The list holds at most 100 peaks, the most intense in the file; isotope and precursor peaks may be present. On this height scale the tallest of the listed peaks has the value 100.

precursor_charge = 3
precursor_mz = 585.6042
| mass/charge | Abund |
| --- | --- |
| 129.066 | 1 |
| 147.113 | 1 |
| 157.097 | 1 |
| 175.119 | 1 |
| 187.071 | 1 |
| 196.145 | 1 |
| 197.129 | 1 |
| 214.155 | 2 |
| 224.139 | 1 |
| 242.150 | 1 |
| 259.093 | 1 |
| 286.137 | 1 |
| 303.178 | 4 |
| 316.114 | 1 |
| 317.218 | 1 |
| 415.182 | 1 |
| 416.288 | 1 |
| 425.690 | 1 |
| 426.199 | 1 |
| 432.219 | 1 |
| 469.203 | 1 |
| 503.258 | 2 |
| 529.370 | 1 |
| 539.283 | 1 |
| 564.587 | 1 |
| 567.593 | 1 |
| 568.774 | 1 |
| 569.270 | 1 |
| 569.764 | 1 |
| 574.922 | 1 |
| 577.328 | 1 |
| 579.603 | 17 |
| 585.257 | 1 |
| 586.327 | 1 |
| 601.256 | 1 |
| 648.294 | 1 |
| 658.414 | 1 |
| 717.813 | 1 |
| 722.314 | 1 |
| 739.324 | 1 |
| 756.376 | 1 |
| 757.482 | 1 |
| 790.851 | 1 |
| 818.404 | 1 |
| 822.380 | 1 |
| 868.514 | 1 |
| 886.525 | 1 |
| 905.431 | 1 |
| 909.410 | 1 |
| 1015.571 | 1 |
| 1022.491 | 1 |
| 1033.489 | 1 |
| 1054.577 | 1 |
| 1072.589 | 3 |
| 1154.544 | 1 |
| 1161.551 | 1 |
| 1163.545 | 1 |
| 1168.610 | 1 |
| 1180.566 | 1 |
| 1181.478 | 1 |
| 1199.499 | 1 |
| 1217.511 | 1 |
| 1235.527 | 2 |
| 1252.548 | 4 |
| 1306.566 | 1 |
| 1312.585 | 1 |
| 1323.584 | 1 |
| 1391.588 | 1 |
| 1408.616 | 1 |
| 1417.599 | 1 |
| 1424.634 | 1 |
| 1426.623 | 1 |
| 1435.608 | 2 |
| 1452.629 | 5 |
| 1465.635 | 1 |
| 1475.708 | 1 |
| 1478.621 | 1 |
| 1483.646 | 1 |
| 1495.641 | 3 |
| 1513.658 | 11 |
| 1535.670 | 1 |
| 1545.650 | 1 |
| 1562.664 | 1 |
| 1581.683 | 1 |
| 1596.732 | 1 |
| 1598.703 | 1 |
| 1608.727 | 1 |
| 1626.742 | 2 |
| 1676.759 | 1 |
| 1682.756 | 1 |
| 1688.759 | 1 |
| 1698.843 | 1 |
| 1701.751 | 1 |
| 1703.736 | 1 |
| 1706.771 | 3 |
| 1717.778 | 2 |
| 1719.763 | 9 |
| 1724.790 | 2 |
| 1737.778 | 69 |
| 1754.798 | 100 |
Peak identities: 175.119 [y1]; 303.178 [y2]; 425.690 [y6 2+]; 432.219 [y3]; 469.203 [y7 2+]; 579.603 [prec-H2O 3+]; 717.813 [b12-H2O 2+]; 790.851 [b13 2+]; 818.404 [b7]; 905.431 [b8]; 1235.527 [y10-H2O]; 1306.566 [b11-NH3]; 1323.584 [b11]; 1424.634 [a12]; 1435.608 [b12-NH3]; 1452.629 [b12]; 1562.664 [b13-H2O]; 1754.798 [prec]
Best match: MIEKMQGSRM(+15.99)DEQR
Match probability: 25%
Alternative assignments: MIEKM(+15.99)QGSRMDEQR (25%); M(+15.99)IEKMQGSRMDEQR (10%)
Precursor neutral mass: 1753.791 Da

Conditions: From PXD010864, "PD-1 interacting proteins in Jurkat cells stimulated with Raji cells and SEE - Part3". Species sampled: Homo sapiens. The sample was digested using trypsin. Data were collected on Orbitrap Fusion Lumos. Note that fragments of known charge are reported as if singly charged.